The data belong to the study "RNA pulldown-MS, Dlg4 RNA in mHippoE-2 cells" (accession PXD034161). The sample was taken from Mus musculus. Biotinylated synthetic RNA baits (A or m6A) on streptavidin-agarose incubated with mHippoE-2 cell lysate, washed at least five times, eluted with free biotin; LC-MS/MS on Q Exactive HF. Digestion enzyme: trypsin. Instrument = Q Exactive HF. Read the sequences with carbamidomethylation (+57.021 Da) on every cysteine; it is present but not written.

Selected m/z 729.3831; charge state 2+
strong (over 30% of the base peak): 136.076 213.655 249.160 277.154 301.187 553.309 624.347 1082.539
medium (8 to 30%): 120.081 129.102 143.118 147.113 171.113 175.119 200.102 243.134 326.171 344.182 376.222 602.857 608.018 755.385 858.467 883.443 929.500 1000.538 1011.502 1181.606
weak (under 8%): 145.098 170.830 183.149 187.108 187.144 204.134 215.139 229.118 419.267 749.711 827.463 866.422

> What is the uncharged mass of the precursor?
1456.752 Da = 2 × (m/z − 1.00728).

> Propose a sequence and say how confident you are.
LYVAQQMAPPSPR
Posterior probability: 99%
Other possibilities: n/a

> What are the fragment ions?
136.076 (immonium Y), 143.118 (internal VA-CO), 171.113 (internal VA), 175.119 (y1), 200.102 (internal AQ), 249.160 (a2), 277.154 (b2), 376.222 (b3), 553.309 (y5), 624.347 (y6), 755.385 (y7), 866.422 (y8-NH3), 883.443 (y8), 1011.502 (y9), 1082.539 (y10), 1181.606 (y11)

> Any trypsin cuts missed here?
Zero missed sites.